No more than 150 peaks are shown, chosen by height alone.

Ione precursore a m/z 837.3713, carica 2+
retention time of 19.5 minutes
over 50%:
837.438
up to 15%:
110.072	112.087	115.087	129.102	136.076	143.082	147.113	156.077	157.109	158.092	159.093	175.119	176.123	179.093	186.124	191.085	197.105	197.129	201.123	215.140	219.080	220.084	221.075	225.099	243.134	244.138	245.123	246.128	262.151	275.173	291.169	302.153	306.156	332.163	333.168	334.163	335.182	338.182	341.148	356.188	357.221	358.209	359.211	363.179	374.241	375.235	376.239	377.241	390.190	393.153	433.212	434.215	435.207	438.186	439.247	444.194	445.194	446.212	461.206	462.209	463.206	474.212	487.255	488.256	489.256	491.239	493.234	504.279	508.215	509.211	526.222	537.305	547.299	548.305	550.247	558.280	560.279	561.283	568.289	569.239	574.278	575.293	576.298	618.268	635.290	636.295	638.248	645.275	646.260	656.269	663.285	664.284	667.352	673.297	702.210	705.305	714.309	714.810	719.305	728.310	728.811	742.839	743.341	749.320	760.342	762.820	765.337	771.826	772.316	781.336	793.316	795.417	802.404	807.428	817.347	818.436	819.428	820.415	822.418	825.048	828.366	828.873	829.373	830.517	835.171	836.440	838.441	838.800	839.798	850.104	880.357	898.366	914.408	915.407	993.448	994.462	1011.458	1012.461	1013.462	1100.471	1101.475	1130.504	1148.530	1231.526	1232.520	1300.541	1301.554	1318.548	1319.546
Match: GDQGPAHPPGADMSHSL
Estimated probability: 99%
Alternatives: n/a
PTMs: none
Elemental formula: C69H104N22O25S
Explained intensity: 11%
Cleavages seen: 11 of 16
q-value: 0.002
Source protein: Small ribosomal subunit protein uS2m (MRPS2, Q9Y399)
Observed mass: 1672.728 Da
Specificity: one end was not made by the enzyme
Stretches of unproven order: G1-A6
Peak assignments: 110.072: immonium H | 201.123: y2-H2O | 306.156: internal PAH | 338.182: y3-H2O | 341.148: internal PGAD | 356.188: y3 | 363.179: internal GPAH | 493.234: b11^2 | 508.215: b6-H2O | 526.222: b6 | 569.239: internal PPGADM | 635.290: a7 | 636.295: a7 M+1 | 645.275: b7-H2O | 646.260: b7-NH3 | 663.285: b7 | 664.284: b7 M+1 | 719.305: b15-H2O^2 | 728.310: b15^2 | 728.811: b15^2 M+1 | 742.839: y15-NH3^2 | 743.341: y15-NH3^2 M+1 | 760.342: b8 | 762.820: b16-H2O^2 | 771.826: b16^2 | 817.347: y8 | 828.366: parent-H2O^2 | 828.873: parent-H2O^2 M+1 | 829.373: parent-H2O^2 M+2 | 914.408: b10 | 915.407: b10 M+1 | 993.448: y10-H2O | 1011.458: y10 | 1012.461: y10 M+1 | 1013.462: y10 M+2 | 1100.471: b12 | 1101.475: b12 M+1 | 1130.504: y11-H2O | 1148.530: y11 | 1231.526: b13 | 1232.520: b13 M+1 | 1300.541: b14-H2O | 1301.554: b14-H2O M+1 | 1318.548: b14 | 1319.546: b14 M+1

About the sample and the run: Sample from Homo sapiens. Sample details: strain: HEK293T; material: cells; treatment: bait: NME4. The protease here was trypsin. Acquired on Q Exactive HF with HCD.